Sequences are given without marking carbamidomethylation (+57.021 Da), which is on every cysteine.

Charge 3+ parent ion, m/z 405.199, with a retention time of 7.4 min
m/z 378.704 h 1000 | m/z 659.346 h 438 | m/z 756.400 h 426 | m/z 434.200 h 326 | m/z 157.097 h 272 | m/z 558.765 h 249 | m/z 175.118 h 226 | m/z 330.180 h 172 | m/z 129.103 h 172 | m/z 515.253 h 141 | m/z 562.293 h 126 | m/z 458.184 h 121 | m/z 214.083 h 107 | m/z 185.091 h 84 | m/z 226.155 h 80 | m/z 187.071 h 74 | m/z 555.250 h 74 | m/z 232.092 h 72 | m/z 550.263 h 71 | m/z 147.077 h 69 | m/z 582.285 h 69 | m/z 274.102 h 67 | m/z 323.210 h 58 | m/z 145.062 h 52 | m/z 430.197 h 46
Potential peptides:
  PSSGEPPKSGDR 99%
Formula: C49H80N16O20 | Calculated mass: 1212.5735 Da | Share of listed intensity explained: 94% | From protein: Microtubule-associated protein tau (MAPT, P10636) | Position in protein: 500-511
Peak identities: 145.06 int. SG | 157.10 a_2 | 175.12 y_1 | 185.09 b_2 | 187.07 int. GE | 214.08 int. SSG-H2O | 226.16 int. PK | 232.09 int. SSG | 274.10 int. SGE | 323.21 int. PPK | 330.18 y_6++ | 378.70 y_7++ | 434.20 y_4 | 458.18 b_5 | 515.25 y_10++ | 550.26 y_11-NH3++ | 555.25 b_6 | 558.77 y_11++ | 562.29 y_5 | 582.29 int. PPKSGD | 659.35 y_6 | 756.40 y_7

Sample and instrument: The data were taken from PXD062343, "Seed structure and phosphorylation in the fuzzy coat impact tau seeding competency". The sample analysed here came from Homo sapiens. The sample: treatment: SAPK4 (MAPK13) kinase. The digest was prepared with trypsin. MS instrument: Orbitrap Exploris 480 | fragmentation: HCD.